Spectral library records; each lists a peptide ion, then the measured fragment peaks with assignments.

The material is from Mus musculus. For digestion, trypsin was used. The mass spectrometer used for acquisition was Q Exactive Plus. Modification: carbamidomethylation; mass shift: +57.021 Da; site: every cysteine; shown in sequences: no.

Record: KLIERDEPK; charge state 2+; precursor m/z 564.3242
84.045	7	immonium E-18
84.081	100	immonium K-17
86.097	20	immonium L/I
87.056	3	?
88.040	5	immonium D
101.071	9	?
101.108	12	a1
102.055	3	immonium E
110.071	10	?
129.102	93	y1-18
130.087	5	y1-17
136.076	6	?
147.113	15	y1
171.149	3	?
175.119	11	?
197.164	10	?
212.067	6	?
212.104	2	?
226.154	11	y2-18
229.095	5	?
239.115	7	?
240.098	7	?
242.187	5	b2
244.165	64	y2
246.157	8	?
249.161	5	?
258.109	3	?
355.197	13	y3-18
359.240	6	?
368.158	5	?
405.749	8	?
422.184	6	?
442.746	5	b7(2+)
443.738	2	y7(2+)
487.298	8	?
491.273	3	b8(2+)
491.766	4	y8-17(2+)
500.278	10	y8(2+)
547.275	9	?
555.318	11	parent-18(2+)
555.791	30	?
556.312	6	?
579.255	5	?
585.243	14	?
615.360	8	?
638.363	2	?
643.306	6	?
644.331	5	y5
684.311	8	?
742.324	2	?
744.396	9	?
755.449	17	b6
756.399	3	?
773.378	14	y6
812.376	4	?
856.488	13	a7
867.461	7	b7-17
868.450	8	y7-18
872.457	14	?
884.481	40	b7
886.463	39	y7
899.410	5	?
981.545	6	b8
999.545	34	y8
Assignment confidence: high, 99%

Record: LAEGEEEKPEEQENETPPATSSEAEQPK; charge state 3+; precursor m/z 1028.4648
213.086	1	?
214.671	1	?
226.155	2	y2-18
244.092	3	internal EN
244.165	11	y2
258.110	2	internal EQ
298.103	2	?
314.170	3	b3
327.129	1	internal NET-18
345.140	2	internal NET
354.205	2	?
355.196	1	y3-17
356.143	2	internal PEE
367.197	2	internal TPPA
375.023	1	?
484.205	2	internal PEEQ
500.236	2	b5
556.273	1	?
564.272	2	y11-17(2+)
572.303	3	y5
572.775	10	y11(2+)
612.301	3	y12-18(2+)
621.302	100	y12(2+)
664.434	1	?
670.302	6	?
701.354	2	y6
741.339	5	?
758.316	6	b7
788.382	3	y7
800.424	4	?
806.861	2	b14(2+)
856.338	3	?
870.381	8	?
871.372	7	b15(2+)
875.411	7	y8
886.412	6	b8
896.356	1	?
901.392	2	?
913.385	2	b16-17(2+)
976.453	8	y9
980.426	2	?
984.420	3	?
998.443	16	?
1047.488	7	y10
1085.462	2	?
1113.489	3	?
1144.545	27	y11
1202.156	2	?
1223.584	2	y12-18
1241.596	86	y12
1314.528	2	?
1342.652	11	y13
1343.623	5	?
1369.576	2	?
1385.590	2	y25(2+)
1498.641	6	b13
1529.609	3	?
1724.721	2	b15-17
1741.754	2	b15
1798.736	2	?
1824.769	3	b16-18
1825.763	6	b16-17
1842.796	13	b16
2483.924	2	?
Assignment confidence: high, 99%

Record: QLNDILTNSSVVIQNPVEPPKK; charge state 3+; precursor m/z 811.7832
169.133	5	internal PV-28
175.119	4	?
197.128	21	internal PV
198.148	4	?
201.122	3	?
203.102	3	?
214.154	21	a2
216.098	4	internal TN
225.123	7	b2-17
226.155	7	internal PK
230.076	9	internal ND
233.164	9	?
242.149	13	b2
323.208	13	internal PPK
326.171	4	internal PVE
338.181	4	b3-18
339.166	12	b3-17
341.218	9	internal VIQ
343.161	10	internal LND
356.193	5	b3
372.259	6	y3
408.184	7	?
426.199	5	?
437.167	4	?
451.303	5	y4-18
453.210	8	b4-18
454.191	32	b4-17
469.312	100	y4
471.219	8	b4
522.252	4	?
525.764	5	?
539.281	9	?
566.290	7	b5-18
567.277	9	b5-17
584.302	12	b5
586.330	5	?
598.359	8	y5
679.376	4	b6-18
680.362	5	b6-17
697.396	6	b6
701.384	5	?
780.425	6	b7-18
794.477	37	y7
828.469	4	?
867.375	4	?
868.983	6	y16(2+)
891.493	4	y8-17
908.517	22	y8
923.447	4	?
926.025	4	?
927.518	5	?
997.938	5	?
1019.557	10	y9-17
1029.444	5	?
1036.580	22	y9
1050.520	6	?
1051.511	7	?
1068.530	10	b10-18
1149.662	29	y10
1167.592	9	b11-18
1248.738	25	y11
1266.667	9	b12-18
1347.798	7	y12
1434.830	5	y13
Assignment confidence: high, 99%

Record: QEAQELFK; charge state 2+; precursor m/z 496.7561
70.066	13	?
72.081	6	?
84.045	17	immonium E-18
84.081	12	immonium K-17
86.097	18	immonium L/I
89.071	3	?
101.071	11	a1
102.055	4	immonium E
110.071	9	?
120.081	100	immonium F
129.066	4	?
129.102	15	y1-18
130.086	13	y1-17
136.075	3	?
141.066	4	?
147.112	22	y1
159.076	21	?
165.102	3	?
167.081	4	?
169.097	3	?
175.118	10	?
187.071	14	?
191.117	11	?
195.076	7	?
200.103	7	internal AQ
209.139	3	?
212.102	6	?
213.086	7	?
219.112	6	?
230.113	4	a2
240.097	6	b2-18
241.081	10	b2-17
258.108	6	b2
261.641	3	?
276.134	4	?
276.167	3	?
286.150	4	?
288.133	4	?
294.180	20	y2
303.178	4	?
309.130	3	?
311.135	3	b3-18
312.118	6	b3-17
329.144	9	b3
334.138	8	?
402.244	5	?
407.265	7	y3
439.190	4	b4-18
440.174	4	b4-17
473.281	21	?
487.749	20	parent-18(2+)
518.297	3	y4-18
536.309	8	y4
559.318	17	?
568.234	14	b5-18
569.223	4	b5-17
588.308	30	?
647.339	9	y5-17
659.345	33	?
664.366	4	y5
681.317	9	b6-18
735.400	10	y6
806.412	12	?
828.387	3	b7-18
Assignment confidence: high, 99%

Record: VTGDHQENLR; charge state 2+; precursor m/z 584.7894
84.045	43	immonium E-18
84.081	77	?
86.097	42	immonium L/I
97.483	14	?
101.071	28	immonium Q
102.055	17	immonium E
110.071	35	immonium H
113.071	8	?
120.081	8	?
124.039	94	?
129.066	16	?
129.102	100	?
130.050	29	?
130.087	16	?
136.076	14	?
141.066	8	?
147.077	74	?
147.113	50	?
173.128	17	a2
175.119	50	y1
185.165	9	?
188.038	62	?
200.103	8	?
201.088	16	?
201.123	12	b2
205.063	35	?
218.114	46	?
240.134	14	b3-18
262.140	40	?
373.172	31	b4
376.687	9	?
387.184	11	?
391.184	10	?
398.705	34	y6(2+)
412.205	16	?
420.719	8	?
474.185	10	?
484.730	15	y8(2+)
490.251	11	?
505.194	8	?
525.238	10	?
525.713	8	?
531.290	10	y4
533.197	9	?
535.253	56	y9(2+)
543.237	13	?
567.214	11	?
575.271	10	?
575.788	12	parent-18(2+)
636.346	11	?
653.285	8	?
659.347	13	y5
733.335	27	?
752.365	39	?
796.400	11	y6
823.410	15	?
862.378	11	?
911.442	9	y7
923.459	29	?
951.461	37	?
956.420	14	?
963.423	32	?
968.443	13	y8
1022.493	12	?
Assignment confidence: high, 99%

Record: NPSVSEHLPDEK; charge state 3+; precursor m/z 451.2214
100.112	12	?
102.055	37	immonium E
110.071	72	immonium H
120.081	17	?
129.102	94	y1-18
130.086	40	y1-17
136.075	22	?
143.117	23	?
147.112	54	y1
157.133	13	?
159.113	27	?
167.081	15	?
169.133	10	?
171.112	11	?
175.119	28	?
185.091	15	?
195.076	29	b2-17
197.128	10	?
199.180	17	?
200.102	17	?
201.123	32	?
213.086	37	?
215.138	68	?
218.149	43	?
231.096	23	?
240.134	21	?
241.082	20	?
243.133	37	?
251.150	10	?
258.144	85	y2-18
259.092	21	?
265.081	15	?
271.138	10	a3
276.156	79	y2
294.144	70	?
313.185	13	?
319.150	15	?
326.169	24	internal LPD
329.180	21	?
342.128	12	internal PDE
345.148	13	?
346.207	14	?
354.138	16	internal SEH
354.170	11	?
359.145	33	?
369.692	19	y6(2+)
404.214	27	?
417.245	100	?
467.223	21	b5-18
477.326	16	?
477.728	49	y8(2+)
486.301	13	?
488.234	92	y4
517.301	18	?
530.328	92	?
588.332	18	?
601.318	24	y5
643.413	39	?
645.356	9	?
659.369	83	?
679.302	14	?
738.375	11	y6
788.414	24	?
954.445	10	y8
Assignment confidence: high, 99%